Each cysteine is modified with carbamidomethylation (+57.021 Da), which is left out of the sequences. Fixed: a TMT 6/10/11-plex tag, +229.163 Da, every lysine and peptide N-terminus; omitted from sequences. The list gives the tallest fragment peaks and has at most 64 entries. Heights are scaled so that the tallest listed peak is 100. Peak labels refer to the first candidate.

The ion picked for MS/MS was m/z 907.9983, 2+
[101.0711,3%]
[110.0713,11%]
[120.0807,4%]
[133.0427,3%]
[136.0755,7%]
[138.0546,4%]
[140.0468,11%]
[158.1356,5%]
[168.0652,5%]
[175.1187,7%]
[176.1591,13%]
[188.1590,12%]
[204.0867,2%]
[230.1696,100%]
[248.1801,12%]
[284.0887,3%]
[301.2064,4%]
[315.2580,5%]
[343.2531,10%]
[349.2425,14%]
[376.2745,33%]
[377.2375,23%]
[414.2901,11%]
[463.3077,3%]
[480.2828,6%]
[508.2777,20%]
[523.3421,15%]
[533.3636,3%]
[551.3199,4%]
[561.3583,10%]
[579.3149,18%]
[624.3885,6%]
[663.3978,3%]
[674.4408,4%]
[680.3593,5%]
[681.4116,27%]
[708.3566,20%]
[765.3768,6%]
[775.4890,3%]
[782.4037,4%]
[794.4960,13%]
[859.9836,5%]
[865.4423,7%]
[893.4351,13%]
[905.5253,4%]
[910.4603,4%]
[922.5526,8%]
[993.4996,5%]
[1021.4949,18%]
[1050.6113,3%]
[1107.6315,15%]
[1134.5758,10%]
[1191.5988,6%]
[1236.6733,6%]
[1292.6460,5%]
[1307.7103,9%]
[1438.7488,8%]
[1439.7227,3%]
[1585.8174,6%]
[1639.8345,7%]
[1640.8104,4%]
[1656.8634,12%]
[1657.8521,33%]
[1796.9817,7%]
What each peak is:
376.2745: y1 +K
523.3421: y2 +F
624.3885: y3 +T
681.4116: y4 +G
794.4960: y5 +L
922.5526: y6 +Q
1050.6113: y7 +Q
1107.6315: y8 +G
1236.6733: y9 +E
1307.7103: y10 +A
1438.7488: y11 +M
377.2375: b1 +F
508.2777: b2 +M
579.3149: b3 +A
708.3566: b4 +E
765.3768: b5 +G
893.4351: b6 +Q
1021.4949: b7 +Q
1134.5758: b8 +L
1191.5988: b9 +G
1292.6460: b10 +T
1439.7227: b11 +F
663.3978: y4-H2O
905.5253: y6-NH3
349.2425: a1
480.2828: a2
551.3199: a3
680.3593: a4
865.4423: a6
993.4996: a7
101.0711: Q immonium
120.0807: F immonium
230.1696: cleaved tag
Putative peptide: FMAEGQQLGTFK - 0.99
Mods: only the fixed ones | Elemental formula: C77[13C]8H133N17[15N]2O22S | Intensity explained: 66% | Cleavages seen: 11 of 11 | Protein: Uncharacterized protein (NEMVEDRAFT_v1g203643, A7RXK8) | Taxon: Nematostella vectensis | Residues whose order the peaks leave open: none

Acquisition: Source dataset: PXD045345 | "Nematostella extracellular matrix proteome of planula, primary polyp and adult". The sample under study is from Nematostella vectensis. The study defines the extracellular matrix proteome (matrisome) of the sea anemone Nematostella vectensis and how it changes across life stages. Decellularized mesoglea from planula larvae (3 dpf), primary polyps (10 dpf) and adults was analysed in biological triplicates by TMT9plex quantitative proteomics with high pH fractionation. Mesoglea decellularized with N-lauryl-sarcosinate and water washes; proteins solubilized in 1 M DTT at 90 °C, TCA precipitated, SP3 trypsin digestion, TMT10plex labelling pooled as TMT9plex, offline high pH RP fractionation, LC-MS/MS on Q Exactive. Sample details: material: decellularized mesoglea (extracellular matrix). enzyme=trypsin. Source instrument: Q Exactive.